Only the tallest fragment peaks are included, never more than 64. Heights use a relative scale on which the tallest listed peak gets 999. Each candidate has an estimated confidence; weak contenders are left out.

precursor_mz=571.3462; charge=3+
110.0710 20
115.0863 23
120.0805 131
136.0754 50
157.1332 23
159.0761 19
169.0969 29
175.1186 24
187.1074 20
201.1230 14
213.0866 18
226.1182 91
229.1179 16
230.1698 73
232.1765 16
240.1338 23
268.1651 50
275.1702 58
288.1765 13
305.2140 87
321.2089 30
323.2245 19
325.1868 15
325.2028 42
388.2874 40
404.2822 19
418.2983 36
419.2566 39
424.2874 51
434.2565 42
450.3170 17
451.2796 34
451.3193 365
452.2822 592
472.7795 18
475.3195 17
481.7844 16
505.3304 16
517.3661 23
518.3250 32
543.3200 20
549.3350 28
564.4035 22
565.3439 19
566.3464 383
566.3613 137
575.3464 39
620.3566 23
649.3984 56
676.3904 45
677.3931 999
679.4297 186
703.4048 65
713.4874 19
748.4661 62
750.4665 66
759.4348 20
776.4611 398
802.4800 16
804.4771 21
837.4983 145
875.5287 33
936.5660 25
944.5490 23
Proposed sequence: [TMTpro]-FPQVVSALDK[TMTpro] (prob. 0.99)
Modified residues: a TMTpro tag on the N-terminus and a TMTpro tag on K10 | Molecular formula: C67[13C]14H132N14[15N]4O21 | Share of listed intensity explained: 77% | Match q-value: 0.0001 | Protein match: Ephrin type-B receptor 4 (Ephb4, P54761) | Neutral mass: 1711.017 Da | Residues whose order the peaks leave open: none
Assigned peaks:
| m/z | ion |
|---|---|
| 451.32 | y1 |
| 566.35 | y2 |
| 679.43 | y3 |
| 750.47 | y4 |
| 837.50 | y5 |
| 419.26 | y5^2 |
| 936.57 | y6 |
| 518.33 | y7^2 |
| 452.28 | b1 |
| 549.34 | b2 |
| 677.39 | b3 |
| 776.46 | b4 |
| 875.53 | b5 |
| 759.43 | b4-NH3 |
| 944.55 | b6-H2O |
| 424.29 | a1 |
| 649.40 | a3 |
| 748.47 | a4 |
| 565.34 | p-H2O^3 |
| 159.08 | internal SA |
| 169.10 | internal VS-H2O |
| 187.11 | internal VS |
| 201.12 | internal LD-CO |
| 226.12 | internal PQ |
| 229.12 | internal LD |
| 325.19 | internal PQV |
| 120.08 | imm(F) |
| 305.21 | intact tag |

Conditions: Derived from Mus musculus. Sample details: material: chondrocytes; extract: total protein (unenriched); fraction: 04. The proteins underwent trypsin digestion. Instrument of acquisition: Orbitrap Fusion Lumos.